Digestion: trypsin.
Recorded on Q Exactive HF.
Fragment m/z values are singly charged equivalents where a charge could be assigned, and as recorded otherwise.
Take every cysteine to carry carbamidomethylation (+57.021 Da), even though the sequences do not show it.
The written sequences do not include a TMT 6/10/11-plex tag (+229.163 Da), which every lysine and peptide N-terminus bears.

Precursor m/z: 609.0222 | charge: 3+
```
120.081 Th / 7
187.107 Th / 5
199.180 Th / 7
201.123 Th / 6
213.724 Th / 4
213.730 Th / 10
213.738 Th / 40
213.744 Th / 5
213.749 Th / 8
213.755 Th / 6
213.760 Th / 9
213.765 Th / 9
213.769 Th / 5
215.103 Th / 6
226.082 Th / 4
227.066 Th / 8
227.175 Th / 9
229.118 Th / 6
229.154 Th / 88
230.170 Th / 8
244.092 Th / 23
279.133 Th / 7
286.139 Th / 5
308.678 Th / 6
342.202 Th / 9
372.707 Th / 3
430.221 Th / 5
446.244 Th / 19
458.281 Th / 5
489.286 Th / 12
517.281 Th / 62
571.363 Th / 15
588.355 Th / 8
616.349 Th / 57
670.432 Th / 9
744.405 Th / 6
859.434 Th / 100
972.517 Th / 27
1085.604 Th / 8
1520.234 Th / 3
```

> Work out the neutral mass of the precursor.
1824.045 Da, which is the difference m/z − 1.00728 multiplied by 3.

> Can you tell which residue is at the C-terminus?
L/I = leucine or isoleucine.

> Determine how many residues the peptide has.
The peptide is 15 residues long.

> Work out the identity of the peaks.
[(229.154, "y2 +PL"), (446.244, "b2 +SE"), (517.281, "b3 +A"), (616.349, "b4 +V"), (744.405, "b5 +Q"), (859.434, "b6 +D"), (972.517, "b7 +L"), (1085.604, "b8 +L"), (489.286, "a3"), (588.355, "a4"), (187.107, "int. DV-CO"), (199.180, "int. LL-CO"), (201.123, "int. DL-CO"), (215.103, "int. DV"), (227.175, "int. LL"), (229.118, "int. DL"), (244.092, "int. QD"), (286.139, "int. DVA"), (342.202, "int. DLL"), (230.170, "cleaved tag")]

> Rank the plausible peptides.
SEAVQDLLLLDVAPL
Conf.: confident
Also possible: none in contention